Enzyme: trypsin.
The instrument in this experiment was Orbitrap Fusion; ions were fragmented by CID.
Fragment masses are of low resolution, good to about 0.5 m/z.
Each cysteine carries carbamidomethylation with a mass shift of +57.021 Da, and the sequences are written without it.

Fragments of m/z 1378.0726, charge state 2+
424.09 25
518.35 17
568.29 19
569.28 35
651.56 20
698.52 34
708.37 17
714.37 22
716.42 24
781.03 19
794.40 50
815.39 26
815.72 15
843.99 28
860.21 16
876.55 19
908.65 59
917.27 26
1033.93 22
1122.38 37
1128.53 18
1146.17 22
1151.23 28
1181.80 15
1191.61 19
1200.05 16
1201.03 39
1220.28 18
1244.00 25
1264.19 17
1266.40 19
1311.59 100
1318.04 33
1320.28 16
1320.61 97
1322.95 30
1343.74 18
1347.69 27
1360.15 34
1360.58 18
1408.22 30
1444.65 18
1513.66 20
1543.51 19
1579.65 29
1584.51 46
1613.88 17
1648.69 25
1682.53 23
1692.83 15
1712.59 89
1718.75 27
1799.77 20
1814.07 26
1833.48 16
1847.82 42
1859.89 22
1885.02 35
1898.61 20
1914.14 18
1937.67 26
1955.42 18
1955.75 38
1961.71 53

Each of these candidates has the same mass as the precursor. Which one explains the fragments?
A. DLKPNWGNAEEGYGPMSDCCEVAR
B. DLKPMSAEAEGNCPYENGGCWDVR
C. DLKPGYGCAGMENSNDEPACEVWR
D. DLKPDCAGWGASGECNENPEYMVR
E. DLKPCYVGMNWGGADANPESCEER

Best fit: D
The b and y ion matches total 10 for A, 5 for B, 5 for C, 18 for D and 5 for E.

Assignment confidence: 99%
Peak annotations: 568.29 [y4], 794.40 [y6], 908.65 [y7], 1311.59 [y10], 1584.51 [y13], 1712.59 [y15], 1898.61 [y16], 1955.75 [y17], 1200.05 [y21^2], 1264.19 [y22^2], 1320.61 [y23^2], 569.28 [b5], 1444.65 [b14], 1718.75 [b16], 1847.82 [b17], 1961.71 [b18]